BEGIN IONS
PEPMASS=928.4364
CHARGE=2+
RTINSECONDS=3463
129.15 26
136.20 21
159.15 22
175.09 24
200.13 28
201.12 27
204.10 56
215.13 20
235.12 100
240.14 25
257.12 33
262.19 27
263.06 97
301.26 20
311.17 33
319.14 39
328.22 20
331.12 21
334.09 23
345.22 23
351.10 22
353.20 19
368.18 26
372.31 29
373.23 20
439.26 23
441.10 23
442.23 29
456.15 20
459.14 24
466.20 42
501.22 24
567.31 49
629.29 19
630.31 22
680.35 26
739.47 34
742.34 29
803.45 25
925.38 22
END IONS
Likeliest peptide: DFAQQQAMQQLTFDGK
Est. probability: 0.90
Also possible: -
Formula: C80H122N22O27S | Intensity explained: 38% | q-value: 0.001 | Protein match: pre-mRNA 3' end processing protein WDR33 (WDR33, Q9C0J8) | Residues: 31-46 | Organism: Homo sapiens | Precursor neutral mass: 1854.858 Da | Cleavage: one end was not made by the enzyme | Residues the ladder does not order: D1-F2, Q4-Q10, G15-K16
Interpreted peaks: 235.12 a2, 263.06 b2, 204.10 y2, 567.31 y5, 466.20 y4, 319.14 y3, 680.35 y6, 129.15 y1-H2O, 334.09 b3

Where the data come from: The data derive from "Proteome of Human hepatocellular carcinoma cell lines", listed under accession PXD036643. The sample material stems from Homo sapiens. Recorded for this sample: run type: fraction series; strain: HCCLM3; material: cultured cells; health: hepatocellular carcinoma; medium: DMEM with 10% fetal bovine serum; extract: whole-cell lysate tryptic peptides, high-pH reversed-phase fractionated; fraction: 4. Proteins were proteolysed with trypsin. Run on Q Exactive HF, fragmented with HCD. Expect fragment mass errors of up to 0.5 m/z.